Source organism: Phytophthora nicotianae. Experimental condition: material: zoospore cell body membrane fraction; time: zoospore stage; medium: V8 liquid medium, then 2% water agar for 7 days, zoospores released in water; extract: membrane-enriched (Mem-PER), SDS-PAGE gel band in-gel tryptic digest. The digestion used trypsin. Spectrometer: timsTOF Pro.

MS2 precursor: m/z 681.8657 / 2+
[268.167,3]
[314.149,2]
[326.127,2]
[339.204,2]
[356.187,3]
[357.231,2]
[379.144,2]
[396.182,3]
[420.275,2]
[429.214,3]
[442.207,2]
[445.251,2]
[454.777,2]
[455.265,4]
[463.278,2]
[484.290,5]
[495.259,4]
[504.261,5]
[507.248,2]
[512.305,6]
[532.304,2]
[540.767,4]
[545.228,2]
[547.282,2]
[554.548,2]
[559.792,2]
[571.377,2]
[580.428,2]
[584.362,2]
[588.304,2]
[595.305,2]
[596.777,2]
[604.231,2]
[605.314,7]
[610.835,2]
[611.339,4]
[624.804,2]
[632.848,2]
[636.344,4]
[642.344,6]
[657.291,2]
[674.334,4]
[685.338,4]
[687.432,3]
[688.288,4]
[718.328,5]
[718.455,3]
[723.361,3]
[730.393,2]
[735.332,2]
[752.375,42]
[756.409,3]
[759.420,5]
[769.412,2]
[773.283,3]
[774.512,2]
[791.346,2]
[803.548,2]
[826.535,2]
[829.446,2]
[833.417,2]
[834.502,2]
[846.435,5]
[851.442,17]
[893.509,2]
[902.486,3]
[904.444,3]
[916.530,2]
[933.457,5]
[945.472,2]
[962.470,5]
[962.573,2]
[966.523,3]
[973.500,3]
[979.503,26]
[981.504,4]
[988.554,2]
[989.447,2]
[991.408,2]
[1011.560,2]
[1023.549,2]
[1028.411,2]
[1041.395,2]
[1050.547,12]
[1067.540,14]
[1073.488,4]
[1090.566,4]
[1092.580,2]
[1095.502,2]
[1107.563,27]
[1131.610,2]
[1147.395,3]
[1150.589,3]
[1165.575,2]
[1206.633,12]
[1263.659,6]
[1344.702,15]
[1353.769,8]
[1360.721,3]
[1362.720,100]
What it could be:
1. VGVGAQVFAC(+57.02)LNK - 0.99
Modifications: carbamidomethylation on C10; Elemental formula: C60H99N17O17S; Backbone bonds with an ion: 9 of 12; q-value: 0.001; Precursor neutral mass: 1361.717 Da
Peak labels:
parent: 1362.72
y6: 752.38
y10: 1107.56
y8: 979.50
y7: 851.44
y11: 1206.63
y9: 1050.55
y5: 605.31
y12: 1263.66
y8-NH3: 962.47
b6-NH3: 495.26
b7: 611.34
b9: 829.45
y11-NH3²⁺: 595.31
int. FAC(+57.02): 379.14